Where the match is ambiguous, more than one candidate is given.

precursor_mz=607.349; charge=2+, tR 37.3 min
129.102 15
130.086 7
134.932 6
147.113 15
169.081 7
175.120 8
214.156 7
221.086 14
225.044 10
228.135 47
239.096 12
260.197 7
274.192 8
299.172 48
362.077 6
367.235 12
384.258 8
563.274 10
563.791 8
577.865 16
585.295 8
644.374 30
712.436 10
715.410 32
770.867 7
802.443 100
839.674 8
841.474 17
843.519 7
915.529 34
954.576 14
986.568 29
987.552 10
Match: LNALSAGAEIVR
How sure: 99%
Modifications: none
Chemical formula: C52H92N16O17
Calculated mass: 1212.6826 Da
Intensity explained: 57%
Cleavages seen: 6 of 11
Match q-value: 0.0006
Precursor neutral mass: 1212.683 Da
Residues the ladder does not order: L1-N2, G7-V11
Explained peaks:
802.443 → y_8
299.172 → b_3
228.135 → b_2
915.529 → y_9
715.410 → y_7
644.374 → y_6
986.568 → y_10
175.120 → y_1

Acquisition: Protein digestion was performed with trypsin. Which instrument and fragmentation? LTQ Orbitrap Elite and HCD.